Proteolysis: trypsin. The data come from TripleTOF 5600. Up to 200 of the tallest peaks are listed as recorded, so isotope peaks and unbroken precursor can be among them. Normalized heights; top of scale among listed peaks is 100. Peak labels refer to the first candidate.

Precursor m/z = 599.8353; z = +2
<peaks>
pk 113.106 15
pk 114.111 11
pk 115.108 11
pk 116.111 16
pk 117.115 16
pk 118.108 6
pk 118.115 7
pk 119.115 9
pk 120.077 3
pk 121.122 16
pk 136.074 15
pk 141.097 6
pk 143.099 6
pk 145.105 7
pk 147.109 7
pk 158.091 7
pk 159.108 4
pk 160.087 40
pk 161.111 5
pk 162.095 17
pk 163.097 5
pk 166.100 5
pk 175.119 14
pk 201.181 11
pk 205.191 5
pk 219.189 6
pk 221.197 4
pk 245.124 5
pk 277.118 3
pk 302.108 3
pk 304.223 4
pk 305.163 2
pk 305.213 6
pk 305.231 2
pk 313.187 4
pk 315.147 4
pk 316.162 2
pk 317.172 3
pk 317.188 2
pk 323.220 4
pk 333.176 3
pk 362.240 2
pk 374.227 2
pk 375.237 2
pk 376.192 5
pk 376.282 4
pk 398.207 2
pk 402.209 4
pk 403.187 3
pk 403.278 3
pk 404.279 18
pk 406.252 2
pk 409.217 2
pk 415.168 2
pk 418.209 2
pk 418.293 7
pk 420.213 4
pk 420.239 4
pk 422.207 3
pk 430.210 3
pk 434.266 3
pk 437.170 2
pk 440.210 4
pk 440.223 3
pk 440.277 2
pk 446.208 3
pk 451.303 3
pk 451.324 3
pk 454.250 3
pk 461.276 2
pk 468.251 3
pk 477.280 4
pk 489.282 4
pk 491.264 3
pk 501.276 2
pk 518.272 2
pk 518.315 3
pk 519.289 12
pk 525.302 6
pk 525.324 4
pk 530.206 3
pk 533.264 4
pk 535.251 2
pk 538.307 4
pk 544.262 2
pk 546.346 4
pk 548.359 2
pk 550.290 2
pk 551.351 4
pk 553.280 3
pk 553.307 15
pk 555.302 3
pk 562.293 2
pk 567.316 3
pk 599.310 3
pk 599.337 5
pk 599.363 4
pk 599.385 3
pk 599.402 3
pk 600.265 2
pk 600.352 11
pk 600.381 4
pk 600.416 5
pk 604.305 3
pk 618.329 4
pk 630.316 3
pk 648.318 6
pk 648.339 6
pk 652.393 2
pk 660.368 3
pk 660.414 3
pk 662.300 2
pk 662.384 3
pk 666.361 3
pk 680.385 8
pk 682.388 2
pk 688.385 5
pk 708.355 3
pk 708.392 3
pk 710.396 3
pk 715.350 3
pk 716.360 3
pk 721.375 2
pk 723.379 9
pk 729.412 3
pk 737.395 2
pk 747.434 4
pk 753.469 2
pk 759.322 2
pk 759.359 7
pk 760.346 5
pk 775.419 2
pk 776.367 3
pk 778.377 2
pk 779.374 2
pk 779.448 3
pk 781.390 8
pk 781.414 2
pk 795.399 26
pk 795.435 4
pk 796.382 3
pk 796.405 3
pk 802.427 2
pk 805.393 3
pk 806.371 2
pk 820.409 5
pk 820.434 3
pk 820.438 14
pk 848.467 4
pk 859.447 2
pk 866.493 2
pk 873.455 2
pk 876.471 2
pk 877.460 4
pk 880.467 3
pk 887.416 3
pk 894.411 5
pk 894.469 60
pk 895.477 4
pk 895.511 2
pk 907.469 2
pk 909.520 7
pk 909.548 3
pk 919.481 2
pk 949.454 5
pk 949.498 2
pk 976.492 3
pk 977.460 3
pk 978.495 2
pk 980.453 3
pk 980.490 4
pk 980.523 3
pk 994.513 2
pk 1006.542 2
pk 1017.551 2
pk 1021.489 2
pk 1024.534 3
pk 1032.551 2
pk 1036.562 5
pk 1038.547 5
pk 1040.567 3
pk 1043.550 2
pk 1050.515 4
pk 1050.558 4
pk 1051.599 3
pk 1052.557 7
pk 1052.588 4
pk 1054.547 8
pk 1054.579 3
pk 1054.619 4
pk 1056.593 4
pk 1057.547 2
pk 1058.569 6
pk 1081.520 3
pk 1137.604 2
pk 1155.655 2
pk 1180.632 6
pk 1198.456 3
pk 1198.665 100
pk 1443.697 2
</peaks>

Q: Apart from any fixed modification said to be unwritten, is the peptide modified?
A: Yes, specifically an iTRAQ 8-plex tag on the N-terminus.

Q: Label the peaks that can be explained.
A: y_1 175.119, y_4 420.213, y_5 519.289, y_6 648.339, y_7 795.399, y_7²⁺ 398.207, b_1 404.279, b_2 551.351, b_3 680.385, b_4 779.448, b_5 866.493, y_1-NH3 158.091, y_2-NH3 245.124, y_3-NH3 316.162, y_4-H2O 402.209, y_4-NH3 403.187, y_5-H2O 501.276, y_6-H2O 630.316, y_7-NH3 778.377, b_3-H2O 662.384, b_5-H2O 848.467, b_7-H2O 1006.542, a_1 376.282, a_3 652.393, precursor 1198.665, tag ion 305.213, tag reporter 113.106, tag reporter 114.111, tag reporter 115.108, tag reporter 116.111, tag reporter 117.115, tag reporter 118.108, tag reporter 118.115, tag reporter 119.115, tag reporter 121.122, y_7-NH3 13C 779.374, y_7 13C 796.405

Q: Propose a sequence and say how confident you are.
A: (itraq8)-VFEVSASR (99%)

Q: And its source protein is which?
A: Leucine--tRNA ligase, cytoplasmic (Lars1, Q8BMJ2), residues 29 to 36.

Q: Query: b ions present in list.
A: b1, b2, b3, b4 and b5.